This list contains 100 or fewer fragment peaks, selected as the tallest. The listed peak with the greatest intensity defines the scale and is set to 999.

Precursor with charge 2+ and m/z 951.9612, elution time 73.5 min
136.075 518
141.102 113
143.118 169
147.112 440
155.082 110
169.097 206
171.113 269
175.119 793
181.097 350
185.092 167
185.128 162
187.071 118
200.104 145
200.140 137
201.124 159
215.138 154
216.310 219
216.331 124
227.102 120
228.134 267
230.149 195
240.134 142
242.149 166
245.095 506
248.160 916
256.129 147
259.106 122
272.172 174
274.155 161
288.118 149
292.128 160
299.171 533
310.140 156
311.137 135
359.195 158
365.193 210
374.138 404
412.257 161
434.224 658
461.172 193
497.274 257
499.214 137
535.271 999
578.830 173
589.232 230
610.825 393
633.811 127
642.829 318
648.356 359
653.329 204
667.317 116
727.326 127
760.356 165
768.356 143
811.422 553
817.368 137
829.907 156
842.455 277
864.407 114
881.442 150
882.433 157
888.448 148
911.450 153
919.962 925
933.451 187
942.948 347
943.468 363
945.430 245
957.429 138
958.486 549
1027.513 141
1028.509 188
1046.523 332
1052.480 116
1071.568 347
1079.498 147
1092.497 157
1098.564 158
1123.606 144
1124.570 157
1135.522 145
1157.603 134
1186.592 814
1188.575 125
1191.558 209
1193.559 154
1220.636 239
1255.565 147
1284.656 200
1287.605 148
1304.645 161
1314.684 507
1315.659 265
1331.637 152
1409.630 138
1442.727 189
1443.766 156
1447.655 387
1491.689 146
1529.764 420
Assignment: M[Oxidation]PESQKDIFYITGESK[Methyl]
Confidence: 55%
Observed mass: 1901.908 Da
Interpreted peaks: 136.08 imm Y, 143.12 y1-H2O, 181.10 b2-CH4SO, 230.15 y2-H2O, 245.10 b2, 248.16 y2, 288.12 internal TGE, 310.14 b3-CH4SO, 359.20 y3-H2O, 374.14 b3, 434.22 y4, 461.17 b4, 535.27 y5, 589.23 b5, 648.36 y6, 653.33 b6-CH4SO, 768.36 b7-CH4SO, 811.42 y7, 829.91 y14++, 919.96 parent-CH4SO++, 942.95 parent-H2O++, 945.43 b8, 958.49 y8, 1028.51 b9-CH4SO, 1071.57 y9, 1092.50 b9, 1186.59 y10, 1255.57 b10, 1304.65 b11-CH4SO, 1314.68 y11, 1442.73 y12, 1529.76 y13

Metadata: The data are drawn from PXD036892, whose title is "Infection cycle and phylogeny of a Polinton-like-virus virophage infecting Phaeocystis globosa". Experimental condition: method: Q Exactive HF. The protease here was trypsin. Ions fragmented via HCD.